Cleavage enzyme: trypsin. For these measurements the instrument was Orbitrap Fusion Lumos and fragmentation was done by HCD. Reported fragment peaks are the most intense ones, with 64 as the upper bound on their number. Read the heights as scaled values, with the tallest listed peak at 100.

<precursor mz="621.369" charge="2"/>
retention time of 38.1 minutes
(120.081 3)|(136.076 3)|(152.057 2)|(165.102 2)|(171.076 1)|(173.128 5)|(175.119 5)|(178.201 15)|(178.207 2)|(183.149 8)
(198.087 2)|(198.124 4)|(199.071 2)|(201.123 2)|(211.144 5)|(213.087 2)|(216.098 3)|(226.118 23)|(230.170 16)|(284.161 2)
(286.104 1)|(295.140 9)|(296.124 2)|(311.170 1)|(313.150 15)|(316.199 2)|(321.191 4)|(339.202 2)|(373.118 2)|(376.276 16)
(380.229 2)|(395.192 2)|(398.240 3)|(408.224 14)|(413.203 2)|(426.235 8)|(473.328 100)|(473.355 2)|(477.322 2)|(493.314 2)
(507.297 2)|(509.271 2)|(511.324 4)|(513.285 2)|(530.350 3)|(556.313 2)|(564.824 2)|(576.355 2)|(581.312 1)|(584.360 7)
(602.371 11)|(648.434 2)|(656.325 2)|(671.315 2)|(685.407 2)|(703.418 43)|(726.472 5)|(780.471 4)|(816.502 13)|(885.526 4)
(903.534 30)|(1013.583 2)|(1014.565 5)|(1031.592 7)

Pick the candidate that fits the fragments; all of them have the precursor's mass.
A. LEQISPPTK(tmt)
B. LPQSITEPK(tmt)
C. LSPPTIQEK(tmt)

(B)

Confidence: high, 99%
Interpreted peaks: y2 at 473.328 | y4 at 703.418 | y6 at 903.534 | internal PQ at 226.118 | cleaved tag at 230.170 | y1 at 376.276 | internal PQS at 313.150 | b4-H2O at 408.224 | y5 at 816.502 | y3 at 602.371 | internal PQS-H2O at 295.140 | b4 at 426.235 | a2 at 183.149 | y7 at 1031.592 | y3-H2O at 584.360 | y7-NH3 at 1014.565 | b2 at 211.144 | internal SI-CO at 173.128 | y6-H2O at 885.526 | b3-H2O at 321.191 | internal PQ-CO at 198.124 | a4 at 398.240 | internal QS at 216.098 | y7-H2O at 1013.583 | b3 at 339.202 | y4-H2O at 685.407 | internal SI at 201.123 | internal QS-H2O at 198.087 | y8++ at 564.824 | y8-NH3++ at 556.313 | internal PQSITE at 656.325 | y7-H2O++ at 507.297